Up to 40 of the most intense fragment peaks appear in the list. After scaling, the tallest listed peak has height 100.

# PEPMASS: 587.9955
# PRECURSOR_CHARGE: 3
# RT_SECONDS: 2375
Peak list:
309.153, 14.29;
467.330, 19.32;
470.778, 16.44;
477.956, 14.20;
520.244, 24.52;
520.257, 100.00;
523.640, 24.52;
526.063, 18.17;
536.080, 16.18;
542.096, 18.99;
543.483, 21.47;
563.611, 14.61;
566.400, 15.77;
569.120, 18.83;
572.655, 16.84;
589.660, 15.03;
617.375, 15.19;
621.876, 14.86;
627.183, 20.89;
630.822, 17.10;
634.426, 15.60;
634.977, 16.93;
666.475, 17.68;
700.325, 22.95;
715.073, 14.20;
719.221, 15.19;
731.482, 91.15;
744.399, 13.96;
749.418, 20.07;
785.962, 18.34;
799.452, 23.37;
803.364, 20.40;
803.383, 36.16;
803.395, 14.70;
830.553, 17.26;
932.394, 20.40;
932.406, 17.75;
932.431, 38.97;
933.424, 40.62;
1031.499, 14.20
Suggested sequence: RSEFPWEVPKKLVF [high]
Mods: none
Chemical formula: C86H128N20O20
Calculated monoisotopic mass: 1760.9614 Da
Precursor mass error: +1.9 ppm
Bonds covered: 7 of 13
Source protein: S-adenosylmethionine synthase isoform type-1 (Mat1a, Q91X83)
Residues the ladder does not order: R1-F4, K10-L12, V13-F14
Peaks accounted for:
ion	m/z
b5^2	309.153
b4	520.257
y10^2	621.876
y5	634.426
y6	731.482
b12^2	749.418
b6	803.383
y7	830.553
b7	932.431
b8	1031.499

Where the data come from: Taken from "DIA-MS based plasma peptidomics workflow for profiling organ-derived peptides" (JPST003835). Organism of origin: Mus musculus. A protease was not used on the sample before the peptides were measured. Which instrument? timsTOF HT.